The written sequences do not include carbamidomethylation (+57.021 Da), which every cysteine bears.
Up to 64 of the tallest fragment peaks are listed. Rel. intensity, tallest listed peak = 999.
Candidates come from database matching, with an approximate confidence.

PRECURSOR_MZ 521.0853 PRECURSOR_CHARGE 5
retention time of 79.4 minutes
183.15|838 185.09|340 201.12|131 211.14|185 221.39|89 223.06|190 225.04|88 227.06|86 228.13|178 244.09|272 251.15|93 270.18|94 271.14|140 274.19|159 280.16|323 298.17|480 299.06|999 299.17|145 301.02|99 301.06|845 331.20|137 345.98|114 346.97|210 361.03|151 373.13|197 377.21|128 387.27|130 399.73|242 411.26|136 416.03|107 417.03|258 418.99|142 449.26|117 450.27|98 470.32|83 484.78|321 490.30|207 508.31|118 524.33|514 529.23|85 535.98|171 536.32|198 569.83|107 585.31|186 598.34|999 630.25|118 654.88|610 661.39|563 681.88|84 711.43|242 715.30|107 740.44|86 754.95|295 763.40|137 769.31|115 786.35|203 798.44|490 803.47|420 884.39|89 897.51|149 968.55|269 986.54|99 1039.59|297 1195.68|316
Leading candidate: GVNEEWAPIPSLLGVAAVHHHLVR 0.99
Modified residues: none; Monoisotopic mass: 2600.3976 Da; Error: -2.9 ppm; Matched intensity: 69%; Bond coverage: 18 of 23; From protein: Glutamate synthase [NADPH] large chain (gltB, A0A0K2GHL8); Position in protein: 633-656; Organism: Nitrospira moscoviensis; Order taken from the database: G1-N3, P8-I9, V23-R24
Fragment ions:
274.19,y2
387.27,y3
524.33,y4
661.39,y5
331.20,y5++
798.44,y6
399.73,y6++
897.51,y7
449.26,y7++
968.55,y8
484.78,y8++
1039.59,y9
569.83,y10++
1195.68,y11
598.34,y11++
654.88,y12++
711.43,y13++
754.95,y14++
803.47,y15++
535.98,y15+++
271.14,b3
529.23,b5
715.30,b6
786.35,b7
769.31,b7-NH3
183.15,int(PI-CO)
185.09,int(PS)
201.12,int(SL)
211.14,int(PI)
228.13,int(GVA)
244.09,int(NE)
251.15,int(HL)
270.18,int(LGV)
280.16,int(IPS-H2O)
298.17,int(IPS)
299.17,int(GVAA)
373.13,int(NEE)
411.26,int(IPSL)
508.31,int(PIPSL)

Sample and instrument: This sample is of Nitrospira moscoviensis origin. Conditions of this sample: run type: fraction series; strain: M-1; genome: NZ_CP011801.1; material: cells; medium: NOB mineral salts medium with nitrite; setting: membrane bioreactor, steady state; extract: soluble protein fraction, high pH reversed-phase fractionated; fraction: high pH fraction 8. Proteolysis: trypsin. The mass spectrometer used for acquisition was Q Exactive.